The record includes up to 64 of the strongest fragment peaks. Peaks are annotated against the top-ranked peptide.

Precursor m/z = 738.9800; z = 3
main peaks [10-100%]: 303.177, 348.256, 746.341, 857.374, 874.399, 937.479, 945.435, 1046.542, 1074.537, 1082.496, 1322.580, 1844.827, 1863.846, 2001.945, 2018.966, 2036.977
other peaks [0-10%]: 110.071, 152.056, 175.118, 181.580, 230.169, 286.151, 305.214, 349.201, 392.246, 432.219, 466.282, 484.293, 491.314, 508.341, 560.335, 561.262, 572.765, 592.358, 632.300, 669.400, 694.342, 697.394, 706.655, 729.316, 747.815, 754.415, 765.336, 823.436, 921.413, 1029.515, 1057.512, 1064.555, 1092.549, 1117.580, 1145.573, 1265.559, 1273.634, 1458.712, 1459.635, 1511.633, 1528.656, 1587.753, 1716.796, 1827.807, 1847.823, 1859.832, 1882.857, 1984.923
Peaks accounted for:
175.12 → y1
303.18 → y2
432.22 → y3
561.26 → y4
632.30 → y5
746.34 → y6
874.40 → y7
945.44 → y8
1082.50 → y9
392.25 → b1
491.31 → b2
286.15 → y2-NH3
729.32 → y6-NH3
857.37 → y7-NH3
1265.56 → y11-H3PO4
1322.58 → y12-H3PO4
1459.64 → y13-H3PO4
560.34 → b3-H3PO4
697.39 → b4-H3PO4
349.20 → b4-H3PO4²⁺
754.42 → b5-H3PO4
921.41 → b6-H3PO4
110.07 → imm(H)
305.21 → cleaved tag
Call: [+304.2071]-SVS[+79.9663]HGS[+79.9663]NHAQNAEEQR
Confidence in the match: 99%
Also possible: none
PTMs: a TMTpro tag on the N-terminus, phosphorylation on S3 and phosphorylation on S6; Theoretical neutral mass: 2213.9177 Da; Backbone bonds with an ion: 11 of 15; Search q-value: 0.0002; Organism: Mus musculus

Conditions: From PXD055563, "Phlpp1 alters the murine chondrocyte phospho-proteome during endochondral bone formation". This sample is of Mus musculus origin. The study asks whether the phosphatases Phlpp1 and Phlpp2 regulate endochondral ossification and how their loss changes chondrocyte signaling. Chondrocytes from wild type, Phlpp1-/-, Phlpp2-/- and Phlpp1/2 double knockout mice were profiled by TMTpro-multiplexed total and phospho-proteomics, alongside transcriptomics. Protein cleavage by trypsin. Measurements were performed with Orbitrap Fusion Lumos as the instrument.